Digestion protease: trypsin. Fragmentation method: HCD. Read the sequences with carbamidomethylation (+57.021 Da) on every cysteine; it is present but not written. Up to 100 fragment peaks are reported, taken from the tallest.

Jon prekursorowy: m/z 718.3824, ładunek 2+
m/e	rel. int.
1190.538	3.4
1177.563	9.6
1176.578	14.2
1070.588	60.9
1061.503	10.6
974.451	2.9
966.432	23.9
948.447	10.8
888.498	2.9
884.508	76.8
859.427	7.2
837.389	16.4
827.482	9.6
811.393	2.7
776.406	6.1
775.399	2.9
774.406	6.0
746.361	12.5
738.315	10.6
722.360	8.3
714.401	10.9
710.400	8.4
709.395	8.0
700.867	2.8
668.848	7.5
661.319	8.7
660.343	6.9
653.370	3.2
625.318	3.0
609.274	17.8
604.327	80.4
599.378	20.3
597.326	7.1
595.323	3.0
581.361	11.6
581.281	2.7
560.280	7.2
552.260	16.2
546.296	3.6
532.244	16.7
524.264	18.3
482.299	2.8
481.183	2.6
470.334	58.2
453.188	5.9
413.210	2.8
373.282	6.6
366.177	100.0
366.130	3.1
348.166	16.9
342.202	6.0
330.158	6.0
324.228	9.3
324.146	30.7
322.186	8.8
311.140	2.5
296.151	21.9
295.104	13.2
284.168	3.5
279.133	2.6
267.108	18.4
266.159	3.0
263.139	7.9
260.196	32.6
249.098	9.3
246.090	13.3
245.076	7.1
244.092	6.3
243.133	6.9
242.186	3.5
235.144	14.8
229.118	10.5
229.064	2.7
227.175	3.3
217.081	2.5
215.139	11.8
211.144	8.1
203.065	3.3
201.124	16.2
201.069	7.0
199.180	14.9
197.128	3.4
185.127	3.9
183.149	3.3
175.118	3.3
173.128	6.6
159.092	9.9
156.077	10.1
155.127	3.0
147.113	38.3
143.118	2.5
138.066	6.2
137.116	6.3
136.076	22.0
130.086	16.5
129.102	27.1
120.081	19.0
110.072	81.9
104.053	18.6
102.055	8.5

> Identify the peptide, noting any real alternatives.
VEHWGLDEPLLK [good, 90%]

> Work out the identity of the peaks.
102.055 Imm-E, 110.072 Imm-H, 129.102 y1-H2O+, 130.086 y1-NH3+, 147.113 y1+, 159.092 Imm-W, 183.149 int. PL-CO, 199.180 int. LL-CO, 201.124 a2+, 211.144 int. PL, 217.081 int. DE-CO, 227.175 int. LL, 229.118 b2+, 242.186 y2-H2O+, 245.076 int. DE, 249.098 int. EH-H2O, 260.196 y2+, 267.108 int. EH, 296.151 int. HW-CO, 324.146 int. HW, 324.228 int. PLL, 348.166 b3-H2O+, 366.177 b3+, 373.282 y3+, 453.188 int. EHW, 470.334 y4+, 524.264 a4+, 532.244 b9++, 552.260 b4+, 581.281 a5+, 581.361 y5-H2O+, 595.323 y10-H2O++, 599.378 y5+, 604.327 y10++, 609.274 b5+, 668.848 y11++, 714.401 y6+, 722.360 b6+, 827.482 y7+, 837.389 b7+, 884.508 y8+, 966.432 b8+, 1070.588 y9+, 1176.578 b10+

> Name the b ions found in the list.
b2, b3, b4, b5, b6, b7, b8, b9 and b10.

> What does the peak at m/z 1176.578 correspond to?
That peak, m/z 1176.578, is b10+: the first 10 residues (VEHWGLDEPL), charge 1+.